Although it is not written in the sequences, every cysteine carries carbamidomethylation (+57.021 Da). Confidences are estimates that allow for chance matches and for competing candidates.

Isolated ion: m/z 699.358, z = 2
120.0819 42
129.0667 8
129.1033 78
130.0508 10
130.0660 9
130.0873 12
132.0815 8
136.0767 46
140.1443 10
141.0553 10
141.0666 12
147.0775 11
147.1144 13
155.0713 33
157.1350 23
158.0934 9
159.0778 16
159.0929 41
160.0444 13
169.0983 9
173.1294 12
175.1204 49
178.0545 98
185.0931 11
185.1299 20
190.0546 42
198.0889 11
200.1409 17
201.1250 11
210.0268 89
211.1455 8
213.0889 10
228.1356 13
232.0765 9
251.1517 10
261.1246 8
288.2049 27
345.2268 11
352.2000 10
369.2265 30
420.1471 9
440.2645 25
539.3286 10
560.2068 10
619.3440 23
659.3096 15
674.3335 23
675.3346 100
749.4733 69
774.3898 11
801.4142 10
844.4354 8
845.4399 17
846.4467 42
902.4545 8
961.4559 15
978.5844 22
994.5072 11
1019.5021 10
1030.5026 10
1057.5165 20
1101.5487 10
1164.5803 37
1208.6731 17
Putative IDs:
1. (ac)-M(ox)ETGTAPLVAPPR (secure, 99%)
Modifications: acetylation on the N-terminus and oxidation on M1 | Chemical formula: C60H100N16O20S | Calculated mass: 1396.7021 Da | Share of listed intensity explained: 21% | Cleavages seen: 7 of 12 | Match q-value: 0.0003 | Order taken from the database: E2-T3, G4-A6, P7-L8
Annotation: 158.0934 is y1-NH3 | 175.1204 is y1 | 190.0546 is b1 | 352.2000 is y3-NH3 | 369.2265 is y3 | 420.1471 is b3 | 440.2645 is y4 | 539.3286 is y5 | 560.2068 is b5-H2O | 749.4733 is y7 | 978.5844 is y10 | 1208.6731 is y12

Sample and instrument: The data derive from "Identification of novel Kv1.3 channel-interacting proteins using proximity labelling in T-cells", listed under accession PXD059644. Taxon: Homo sapiens. Peptides were generated by digestion with trypsin. MS/MS acquired on Q Exactive. Note that fragments of known charge are reported as if singly charged.